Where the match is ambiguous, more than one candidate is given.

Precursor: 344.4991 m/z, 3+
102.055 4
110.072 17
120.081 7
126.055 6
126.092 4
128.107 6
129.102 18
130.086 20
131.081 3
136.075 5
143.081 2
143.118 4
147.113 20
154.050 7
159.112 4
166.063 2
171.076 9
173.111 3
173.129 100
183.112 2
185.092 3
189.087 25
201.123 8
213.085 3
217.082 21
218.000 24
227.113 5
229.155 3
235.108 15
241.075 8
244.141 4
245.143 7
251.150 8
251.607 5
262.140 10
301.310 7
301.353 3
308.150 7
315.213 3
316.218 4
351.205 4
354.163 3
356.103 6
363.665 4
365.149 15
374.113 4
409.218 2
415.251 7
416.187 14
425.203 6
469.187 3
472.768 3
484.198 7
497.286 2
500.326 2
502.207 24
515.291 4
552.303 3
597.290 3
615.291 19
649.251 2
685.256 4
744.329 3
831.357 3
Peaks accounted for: 173.129 = a2 | 189.087 = internal SE-CO | 502.207 = y4 | 217.082 = internal SE | 130.086 = y1-NH3 | 147.113 = y1 | 615.291 = y5 | 129.102 = y1-H2O | 110.072 = H immonium | 365.149 = y3 | 416.187 = y7++ | 262.140 = y2 | 201.123 = b2 | 241.075 = internal HC | 251.150 = internal LH | 308.150 = y5++ | 484.198 = y4-H2O | 356.103 = internal HCD | 251.607 = y4++ | 363.665 = y6-H2O++ | 102.055 = E immonium | 469.187 = internal LHCD | 744.329 = y6 | 183.112 = b2-H2O
Proposed peptide: SLSELHCDK
Certainty: near certain
Elemental formula: C42H70N12O16S; Mass error: +0.1 ppm; Cleavages seen: 7 of 8; Measured neutral mass: 1030.475 Da

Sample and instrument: Derived from Mus musculus. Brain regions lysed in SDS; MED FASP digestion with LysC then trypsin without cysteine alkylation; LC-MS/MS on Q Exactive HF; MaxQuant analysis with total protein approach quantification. The sample: strain: C57BL/10J; extract: SDS lysate, MED FASP LysC and trypsin digest. The digest was prepared with trypsin. Acquisition details: instrument Q Exactive HF, fragmentation HCD.